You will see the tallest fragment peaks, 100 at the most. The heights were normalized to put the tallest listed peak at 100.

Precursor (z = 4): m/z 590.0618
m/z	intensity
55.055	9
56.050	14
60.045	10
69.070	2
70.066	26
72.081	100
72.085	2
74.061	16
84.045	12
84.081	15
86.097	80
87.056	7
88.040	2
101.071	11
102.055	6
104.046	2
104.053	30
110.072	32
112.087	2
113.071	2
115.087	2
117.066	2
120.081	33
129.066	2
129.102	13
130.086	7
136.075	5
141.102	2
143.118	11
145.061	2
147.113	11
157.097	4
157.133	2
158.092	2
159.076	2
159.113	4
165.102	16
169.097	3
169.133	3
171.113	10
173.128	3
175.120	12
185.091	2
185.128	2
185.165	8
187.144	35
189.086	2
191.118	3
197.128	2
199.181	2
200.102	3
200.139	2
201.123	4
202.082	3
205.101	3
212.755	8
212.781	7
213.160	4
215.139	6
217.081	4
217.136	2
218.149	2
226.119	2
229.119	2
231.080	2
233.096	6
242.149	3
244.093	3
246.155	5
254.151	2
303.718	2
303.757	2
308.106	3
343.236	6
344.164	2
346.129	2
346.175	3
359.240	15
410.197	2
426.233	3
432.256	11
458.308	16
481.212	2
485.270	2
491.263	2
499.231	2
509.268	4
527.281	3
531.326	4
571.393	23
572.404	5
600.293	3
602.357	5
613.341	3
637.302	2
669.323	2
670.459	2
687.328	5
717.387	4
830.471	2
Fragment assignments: 175.120: y1+ +R; 246.155: y2+ +A; 359.240: y3+ +I; 458.308: y4+ +V; 571.393: y5+ +L; 670.459: y6+ +V; 171.113: b2+ +VA; 242.149: b3+ +A; 158.092: y1-NH3+; 426.233: b5-H2O+; 527.281: b6-H2O+; 143.118: a2+; 129.102: internal-GV-CO; 141.102: internal-PA-CO; 157.097: internal-GV; 157.133: internal-IA-CO; 169.097: internal-PA; 185.128: internal-IA; 185.165: internal-VL-CO; 189.086: internal-SE-CO; 200.102: internal-AQ; 213.160: internal-VL; 217.081: internal-SE; 499.231: internal-PAMAQ; 60.045: S immonium; 70.066: P immonium; 72.081: V immonium; 74.061: T immonium; 84.045: E-H2O immonium; 86.097: L/I immonium; 87.056: N immonium; 101.071: Q immonium; 102.055: E immonium; 104.053: M immonium; 112.087: R-NH3 immonium
Peptide: VAATTTPAMAQSEEQNGVLVIAR
Confidence in the match: good
Modifications: none | Calculated monoisotopic mass: 2356.2057 Da | Precursor mass error: +5.3 ppm | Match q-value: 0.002 | Protein: Exopolysaccharide export protein/domain GumC/Wzc1 (GumC) (R53137_KAKDMLNK_00104, A0ABN9YNG7) | Taxon: Fructobacillus tropaeoli | Stretches of unproven order: V1-A2, T4-G17

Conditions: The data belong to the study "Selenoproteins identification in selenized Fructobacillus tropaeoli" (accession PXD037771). The sample originates from Fructobacillus tropaeoli. Proteins were subjected to digestion with trypsin. Peptides were fragmented with HCD and the spectra were recorded on Q Exactive HF.